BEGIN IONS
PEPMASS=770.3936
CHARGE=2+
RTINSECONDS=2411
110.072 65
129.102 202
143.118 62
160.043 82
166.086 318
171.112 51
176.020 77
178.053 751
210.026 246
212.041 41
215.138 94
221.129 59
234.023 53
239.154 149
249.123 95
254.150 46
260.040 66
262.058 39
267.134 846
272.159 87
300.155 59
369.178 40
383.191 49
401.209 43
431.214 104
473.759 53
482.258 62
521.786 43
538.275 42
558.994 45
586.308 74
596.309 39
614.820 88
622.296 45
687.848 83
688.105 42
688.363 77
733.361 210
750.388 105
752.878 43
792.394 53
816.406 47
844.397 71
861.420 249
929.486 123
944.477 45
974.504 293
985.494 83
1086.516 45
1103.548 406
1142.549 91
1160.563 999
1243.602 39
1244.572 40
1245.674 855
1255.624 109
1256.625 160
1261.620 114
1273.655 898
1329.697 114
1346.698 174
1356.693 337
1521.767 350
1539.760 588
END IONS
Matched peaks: y1 166.086, y2 267.134, y8 944.477, y10 2+ 586.308, b3 369.178, b4 482.258, b5 596.309, b6 733.361, b7 861.420, b7 2+ 431.214, b8 974.504, b9 1103.548, b10 1160.563, b11 1273.655, b12 2+ 687.848, y2-H2O 249.123, b7-NH3 844.397, b9-NH3 1086.516, b10-H2O 1142.549, b11-NH3 1256.625, b12-H2O 1356.693, internal-GL-CO 143.118, internal-GL 171.112, internal-LT 215.138, internal-GLT-H2O 254.150, internal-GLT 272.159, internal-LEG 300.155, immonium H 110.072
Best match: (pyro)-QEKLNHQLEGLTF (0.99)
PTMs: cyclisation to pyroglutamate on the N-terminus
Molecular formula: C69H106N18O22
Theoretical neutral mass: 1538.7729 Da
Precursor mass error: -0.2 ppm
Species: Homo sapiens
Precursor neutral mass: 1538.773 Da

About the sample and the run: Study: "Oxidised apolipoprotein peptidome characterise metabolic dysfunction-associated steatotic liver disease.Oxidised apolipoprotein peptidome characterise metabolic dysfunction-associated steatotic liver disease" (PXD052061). The sample material stems from Homo sapiens. Sample details: material: serum. Protease: none. Instrument for these spectra: Q Exactive.